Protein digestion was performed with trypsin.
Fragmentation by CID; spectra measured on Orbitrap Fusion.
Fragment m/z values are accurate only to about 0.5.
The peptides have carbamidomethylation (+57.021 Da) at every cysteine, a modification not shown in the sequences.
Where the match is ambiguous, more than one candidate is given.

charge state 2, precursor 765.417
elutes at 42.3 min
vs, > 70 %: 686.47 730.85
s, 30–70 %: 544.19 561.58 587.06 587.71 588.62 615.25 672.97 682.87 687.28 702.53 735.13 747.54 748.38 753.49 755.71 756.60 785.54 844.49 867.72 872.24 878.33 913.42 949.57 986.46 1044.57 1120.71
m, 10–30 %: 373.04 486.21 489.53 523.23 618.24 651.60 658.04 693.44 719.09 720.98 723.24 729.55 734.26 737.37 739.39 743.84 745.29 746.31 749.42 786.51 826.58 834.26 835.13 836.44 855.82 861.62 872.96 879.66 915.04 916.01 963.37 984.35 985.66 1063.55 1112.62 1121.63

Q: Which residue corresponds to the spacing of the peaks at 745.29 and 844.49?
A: The distance between the peaks is 99.20, which fits the residue mass of valine (V), 99.07.

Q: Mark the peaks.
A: y5 = 544.19, y6 = 615.25, y7 = 686.47, y8 = 785.54, y9 = 913.42, y10 = 1044.57, b4 = 486.21, b6 = 745.29, b7 = 844.49, b9 = 986.46, y7 13C = 687.28, y8 13C = 786.51

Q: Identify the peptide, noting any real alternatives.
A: INEEMKVAAANALR
Confidence in the match: secure